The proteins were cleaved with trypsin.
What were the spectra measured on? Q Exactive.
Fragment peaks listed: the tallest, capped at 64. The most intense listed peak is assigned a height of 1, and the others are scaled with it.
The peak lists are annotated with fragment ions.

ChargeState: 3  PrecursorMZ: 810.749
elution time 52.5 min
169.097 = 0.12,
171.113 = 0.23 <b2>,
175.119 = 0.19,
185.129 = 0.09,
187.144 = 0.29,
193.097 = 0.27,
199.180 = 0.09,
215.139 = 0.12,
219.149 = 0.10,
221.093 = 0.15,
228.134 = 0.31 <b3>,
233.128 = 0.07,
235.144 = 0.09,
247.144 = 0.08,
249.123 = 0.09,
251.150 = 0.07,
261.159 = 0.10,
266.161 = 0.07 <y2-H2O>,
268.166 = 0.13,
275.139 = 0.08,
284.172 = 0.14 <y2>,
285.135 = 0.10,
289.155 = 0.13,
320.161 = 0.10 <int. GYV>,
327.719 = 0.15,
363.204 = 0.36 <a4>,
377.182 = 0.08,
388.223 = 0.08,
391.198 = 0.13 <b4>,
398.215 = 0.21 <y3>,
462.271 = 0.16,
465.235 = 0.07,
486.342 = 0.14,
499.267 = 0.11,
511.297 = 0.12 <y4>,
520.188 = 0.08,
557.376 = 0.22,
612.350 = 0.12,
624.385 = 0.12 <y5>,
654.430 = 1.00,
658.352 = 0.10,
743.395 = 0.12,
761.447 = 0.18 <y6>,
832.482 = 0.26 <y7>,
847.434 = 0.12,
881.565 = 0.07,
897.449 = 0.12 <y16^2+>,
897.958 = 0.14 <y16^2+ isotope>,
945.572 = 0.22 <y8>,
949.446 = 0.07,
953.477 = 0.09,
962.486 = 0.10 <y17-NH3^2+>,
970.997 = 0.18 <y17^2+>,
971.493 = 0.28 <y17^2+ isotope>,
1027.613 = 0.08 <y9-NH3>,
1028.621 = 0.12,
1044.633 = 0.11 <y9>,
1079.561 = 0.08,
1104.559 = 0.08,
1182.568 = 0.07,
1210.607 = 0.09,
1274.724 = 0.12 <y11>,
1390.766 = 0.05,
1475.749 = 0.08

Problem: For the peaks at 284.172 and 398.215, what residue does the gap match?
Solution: The gap comes to 114.043. The residue that fits is asparagine (N), residue mass 114.043.

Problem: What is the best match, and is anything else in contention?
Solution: GLGYVFTSDTDTEVIAHLLNHK (very high, 99%)